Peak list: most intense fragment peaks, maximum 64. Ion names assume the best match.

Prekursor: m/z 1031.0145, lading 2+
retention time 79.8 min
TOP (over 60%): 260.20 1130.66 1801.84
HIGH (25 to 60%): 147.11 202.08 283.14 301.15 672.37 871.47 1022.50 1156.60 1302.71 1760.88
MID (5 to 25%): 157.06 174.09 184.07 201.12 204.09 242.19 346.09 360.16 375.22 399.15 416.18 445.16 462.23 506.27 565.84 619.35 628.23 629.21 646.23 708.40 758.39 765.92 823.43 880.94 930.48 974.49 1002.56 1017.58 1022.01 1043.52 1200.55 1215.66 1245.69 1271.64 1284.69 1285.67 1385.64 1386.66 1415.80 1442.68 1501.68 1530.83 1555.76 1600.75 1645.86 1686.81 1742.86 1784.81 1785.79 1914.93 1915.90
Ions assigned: 147.11 = y1 +K, 260.20 = y2 +L, 375.22 = y3 +D, 506.27 = y4 +M, 619.35 = y5 +I, 1017.58 = y8 +RLE, 1130.66 = y9 +I, 565.84 = y9 2+, 1245.69 = y10 +D, 1302.71 = y11 +G, 1415.80 = y12 +I, 708.40 = y12 2+, 1530.83 = y13 +D, 765.92 = y13 2+, 1645.86 = y14 +D, 823.43 = y14 2+, 1760.88 = y15 +D, 880.94 = y15 2+, 930.48 = y16 2+ +V, 202.08 = b2 +NS, 301.15 = b3 +V, 416.18 = b4 +D, 646.23 = b6 +DD, 1200.55 = b11, 1442.68 = b13 +LE, 1555.76 = b14 +I, 1686.81 = b15 +M, 1801.84 = b16 +D, 1914.93 = b17 +L, 242.19 = y2-H2O, 1284.69 = y11-H2O, 1285.67 = y11-NH3, 1742.86 = y15-H2O, 184.07 = b2-H2O, 283.14 = b3-H2O, 399.15 = b4-NH3, 628.23 = b6-H2O, 629.21 = b6-NH3, 1784.81 = b16-NH3, 174.09 = a2, 1022.01 = prec-H2O 2+, 1022.50 = prec-NH3 2+, 346.09 = int. DDD, 360.16 = int. IMD, 445.16 = int. VDDD
Peptide matches:
- NSVDDDIGDIRLEIMDLK: confident
Modifications: none; Bonds covered: 15 of 17; Precursor neutral mass: 2060.014 Da; Order not shown by the fragments: N1-S2, L12-E13

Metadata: Taxon: Dreissena polymorpha. The enzyme used for digestion was trypsin. MS/MS acquired on Q Exactive HF.